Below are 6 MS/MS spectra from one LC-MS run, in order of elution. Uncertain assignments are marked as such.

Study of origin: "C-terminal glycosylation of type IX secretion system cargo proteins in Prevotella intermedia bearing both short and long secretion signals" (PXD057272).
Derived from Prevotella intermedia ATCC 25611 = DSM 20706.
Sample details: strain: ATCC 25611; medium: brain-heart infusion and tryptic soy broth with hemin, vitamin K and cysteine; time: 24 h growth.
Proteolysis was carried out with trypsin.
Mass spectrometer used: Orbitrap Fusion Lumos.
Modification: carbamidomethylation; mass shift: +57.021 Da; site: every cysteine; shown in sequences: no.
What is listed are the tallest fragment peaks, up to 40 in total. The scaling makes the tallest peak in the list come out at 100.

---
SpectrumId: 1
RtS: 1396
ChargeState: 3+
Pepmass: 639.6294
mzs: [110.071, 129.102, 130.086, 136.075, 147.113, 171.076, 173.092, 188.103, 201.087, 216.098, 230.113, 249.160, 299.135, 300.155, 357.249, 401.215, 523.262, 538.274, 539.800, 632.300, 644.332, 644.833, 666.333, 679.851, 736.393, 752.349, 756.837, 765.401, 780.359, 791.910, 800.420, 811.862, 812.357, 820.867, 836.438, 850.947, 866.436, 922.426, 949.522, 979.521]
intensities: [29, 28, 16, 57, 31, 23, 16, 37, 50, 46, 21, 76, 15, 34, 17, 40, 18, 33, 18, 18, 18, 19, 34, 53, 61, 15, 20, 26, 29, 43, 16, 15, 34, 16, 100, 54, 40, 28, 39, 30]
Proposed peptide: YIQM(+15.99)M(+31.99)EELAKNENQK
Estimated probability: 35%
Runners-up: other (prob. 65%)
Precursor neutral mass: 1915.866 Da
Annotated peaks: 147.113 [y(1)], 632.300 [y(5)], 756.837 [y(12)++], 820.867 [y(13)++], 129.102 [y(1)-H2O], 130.086 [y(1)-NH3], 811.862 [y(13)-H2O++], 812.357 [y(13)-NH3++], 249.160 [a(2)], 136.075 [immonium Y]

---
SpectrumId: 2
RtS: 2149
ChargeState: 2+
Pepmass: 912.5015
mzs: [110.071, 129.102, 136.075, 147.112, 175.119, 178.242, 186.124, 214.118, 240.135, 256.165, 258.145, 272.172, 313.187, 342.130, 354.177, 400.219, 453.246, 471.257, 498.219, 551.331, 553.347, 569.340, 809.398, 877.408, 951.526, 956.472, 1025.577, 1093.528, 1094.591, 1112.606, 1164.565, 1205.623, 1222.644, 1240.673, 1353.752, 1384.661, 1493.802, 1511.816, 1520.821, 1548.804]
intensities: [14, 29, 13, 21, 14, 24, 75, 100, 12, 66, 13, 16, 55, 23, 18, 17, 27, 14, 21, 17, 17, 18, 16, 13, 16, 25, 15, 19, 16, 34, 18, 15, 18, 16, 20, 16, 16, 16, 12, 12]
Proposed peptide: NVVSALQSGANTIH(+15.99)GVLK
Estimated probability: 50%
Runners-up: other (prob. 50%)
Precursor neutral mass: 1822.988 Da
Annotated peaks: 147.112 [y(1)], 569.340 [y(5)], 1025.577 [y(10)], 1112.606 [y(11)], 1240.673 [y(12)], 1353.752 [y(13)], 1511.816 [y(15)], 214.118 [b(2)], 313.187 [b(3)], 400.219 [b(4)], 471.257 [b(5)], 129.102 [y(1)-H2O], 951.526 [y(9)-NH3], 1094.591 [y(11)-H2O], 1222.644 [y(12)-H2O], 1493.802 [y(15)-H2O], 453.246 [b(5)-H2O], 186.124 [a(2)], 240.135 [int VSA-H2O], 258.145 [int VSA], 110.071 [immonium H]

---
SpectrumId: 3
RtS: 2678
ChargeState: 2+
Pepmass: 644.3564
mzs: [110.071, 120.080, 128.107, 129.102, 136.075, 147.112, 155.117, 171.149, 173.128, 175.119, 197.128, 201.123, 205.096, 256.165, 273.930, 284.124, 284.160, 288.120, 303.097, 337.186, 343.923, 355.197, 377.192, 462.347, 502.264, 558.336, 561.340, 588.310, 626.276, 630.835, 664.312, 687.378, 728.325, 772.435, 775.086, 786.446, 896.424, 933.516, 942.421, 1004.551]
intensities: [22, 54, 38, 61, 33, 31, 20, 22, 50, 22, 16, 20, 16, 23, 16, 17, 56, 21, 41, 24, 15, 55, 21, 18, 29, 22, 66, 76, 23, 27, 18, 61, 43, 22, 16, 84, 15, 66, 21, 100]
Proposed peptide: (+42.01)-LQAFVVPSQTR
Estimated probability: 85%
Runners-up: other (prob. 15%)
Precursor neutral mass: 1286.698 Da
Annotated peaks: 175.119 [y(1)], 588.310 [y(5)], 687.378 [y(6)], 786.446 [y(7)], 933.516 [y(8)], 1004.551 [y(9)], 284.160 [b(2)], 355.197 [b(3)], 502.264 [b(4)], 337.186 [b(3)-H2O], 128.107 [a(1)], 256.165 [a(2)], 197.128 [int VP], 120.080 [immonium F]

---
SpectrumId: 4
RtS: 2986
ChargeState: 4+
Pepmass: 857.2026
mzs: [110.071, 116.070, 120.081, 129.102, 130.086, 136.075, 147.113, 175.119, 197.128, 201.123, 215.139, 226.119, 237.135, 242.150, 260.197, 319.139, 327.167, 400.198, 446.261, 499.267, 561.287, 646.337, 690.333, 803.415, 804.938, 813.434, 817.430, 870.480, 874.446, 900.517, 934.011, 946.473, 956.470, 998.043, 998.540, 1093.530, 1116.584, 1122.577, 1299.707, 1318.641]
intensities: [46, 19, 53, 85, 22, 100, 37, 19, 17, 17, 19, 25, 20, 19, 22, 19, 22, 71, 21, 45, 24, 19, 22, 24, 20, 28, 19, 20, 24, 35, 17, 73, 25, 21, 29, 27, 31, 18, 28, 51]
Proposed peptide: VYHVFLDKPVTPQTLQQISDGIE(+14.02)LEDGEIK
Estimated probability: 85%
Runners-up: other (prob. 15%)
Precursor neutral mass: 3424.781 Da
Annotated peaks: 147.113 [y(1)], 260.197 [y(2)], 446.261 [y(4)], 561.287 [y(5)], 690.333 [y(6)], 803.415 [y(7)], 946.473 [y(8)], 1116.584 [y(10)], 1318.641 [y(12)], 400.198 [b(3)], 499.267 [b(4)], 646.337 [b(5)], 874.446 [b(7)], 1299.707 [b(11)], 813.434 [b(14)++], 934.011 [b(16)++], 998.043 [b(17)++], 129.102 [y(1)-H2O], 130.086 [y(1)-NH3], 197.128 [int PV], 201.123 [int VT], 215.139 [int TL], 226.119 [int PQ], 237.135 [int HV], 242.150 [int LQ], 327.167 [int TPQ], 110.071 [immonium H], 120.081 [immonium F], 136.075 [immonium Y], 998.540 [b(17)++ isotope]

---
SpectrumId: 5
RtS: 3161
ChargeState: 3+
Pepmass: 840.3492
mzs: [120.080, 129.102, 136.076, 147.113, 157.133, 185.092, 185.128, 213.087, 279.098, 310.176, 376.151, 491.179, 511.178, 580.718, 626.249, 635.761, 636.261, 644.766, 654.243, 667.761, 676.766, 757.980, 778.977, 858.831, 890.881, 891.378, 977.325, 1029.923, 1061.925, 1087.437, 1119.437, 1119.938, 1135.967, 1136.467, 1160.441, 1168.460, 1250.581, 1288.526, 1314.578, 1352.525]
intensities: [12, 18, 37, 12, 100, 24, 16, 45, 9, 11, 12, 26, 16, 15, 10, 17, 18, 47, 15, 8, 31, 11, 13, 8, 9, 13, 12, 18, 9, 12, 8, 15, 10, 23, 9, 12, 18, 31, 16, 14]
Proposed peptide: no peptide assigned
Precursor neutral mass: 2518.026 Da

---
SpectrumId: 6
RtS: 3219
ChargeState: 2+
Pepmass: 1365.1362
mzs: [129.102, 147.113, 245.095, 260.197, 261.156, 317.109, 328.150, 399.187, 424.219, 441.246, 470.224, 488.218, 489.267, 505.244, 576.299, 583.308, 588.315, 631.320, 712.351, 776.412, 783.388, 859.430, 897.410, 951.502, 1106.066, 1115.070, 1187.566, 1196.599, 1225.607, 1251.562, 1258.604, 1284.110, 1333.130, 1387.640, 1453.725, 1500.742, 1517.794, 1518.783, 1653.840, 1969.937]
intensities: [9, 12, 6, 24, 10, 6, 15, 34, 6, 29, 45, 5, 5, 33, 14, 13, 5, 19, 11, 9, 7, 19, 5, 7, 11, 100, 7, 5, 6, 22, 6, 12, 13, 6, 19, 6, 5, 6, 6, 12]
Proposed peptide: (+26.02)-RGYLDLDNYDYGTLFGTSFPM(+15.99)NK
Estimated probability: 30%
Runners-up: other (prob. 70%)
Precursor neutral mass: 2728.258 Da
Annotated peaks: 147.113 [y(1)], 261.156 [y(2)], 505.244 [y(4)], 897.410 [y(8)], 1258.604 [y(11)], 631.320 [b(5)], 859.430 [b(7)], 1251.562 [b(10)], 129.102 [y(1)-H2O], 441.246 [y(4)-CH4SO], 488.218 [y(4)-NH3], 588.315 [y(5)-CH4SO], 1333.130 [parent-CH4SO++]